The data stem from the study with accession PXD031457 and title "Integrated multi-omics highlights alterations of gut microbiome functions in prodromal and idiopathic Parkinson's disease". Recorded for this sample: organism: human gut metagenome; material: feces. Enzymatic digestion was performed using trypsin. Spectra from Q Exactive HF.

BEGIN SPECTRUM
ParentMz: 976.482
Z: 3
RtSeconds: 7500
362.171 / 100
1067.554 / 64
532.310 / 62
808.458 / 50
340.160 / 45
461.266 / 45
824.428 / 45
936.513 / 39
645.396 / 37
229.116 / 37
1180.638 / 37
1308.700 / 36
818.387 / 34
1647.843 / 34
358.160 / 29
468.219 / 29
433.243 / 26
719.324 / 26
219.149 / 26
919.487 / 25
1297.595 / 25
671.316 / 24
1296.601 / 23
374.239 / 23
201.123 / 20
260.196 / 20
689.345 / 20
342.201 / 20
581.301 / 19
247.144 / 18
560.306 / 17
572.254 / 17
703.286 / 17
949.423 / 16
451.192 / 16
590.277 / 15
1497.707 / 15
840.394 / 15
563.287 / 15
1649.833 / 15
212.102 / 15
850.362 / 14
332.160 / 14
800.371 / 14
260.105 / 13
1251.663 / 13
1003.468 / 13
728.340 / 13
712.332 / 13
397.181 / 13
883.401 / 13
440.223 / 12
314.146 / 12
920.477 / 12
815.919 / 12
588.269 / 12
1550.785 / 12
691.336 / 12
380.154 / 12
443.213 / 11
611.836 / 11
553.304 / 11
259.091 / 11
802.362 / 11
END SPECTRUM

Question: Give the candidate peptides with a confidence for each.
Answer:
  VFDVVEEMPSFPGGQGALMQYLASNIK | 99%

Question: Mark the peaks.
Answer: {"201.12": "int VE-CO", "212.10": "int PGG", "219.15": "a2", "229.12": "int VE", "247.14": "b2", "259.09": "int EE", "260.11": "int MQ", "260.20": "y2", "314.15": "int GQGA", "332.16": "int PSF", "340.16": "int PGGQ", "358.16": "int VEE", "362.17": "b3", "374.24": "y3", "397.18": "int PGGQG", "443.21": "int DVVE", "461.27": "y4", "468.22": "int PGGQGA", "532.31": "y5", "560.31": "b5", "645.40": "y6", "689.35": "b6", "800.37": "b7-H2O", "808.46": "y7", "815.92": "y16-NH3++", "818.39": "b7", "824.43": "y16++", "919.49": "y8-NH3", "936.51": "y8", "949.42": "b8", "1067.55": "y9", "1180.64": "y10", "1251.66": "y11", "1308.70": "y12", "1550.79": "y15", "1647.84": "y16"}

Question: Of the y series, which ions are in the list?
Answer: y2, y3, y4, y5, y6, y7, y8, y9, y10, y11, y12, y15 and y16.

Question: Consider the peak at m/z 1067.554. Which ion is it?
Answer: Ion: y9. m/z: 1067.554. Corresponds to the last 9 residues (MQYLASNIK), charge 1+.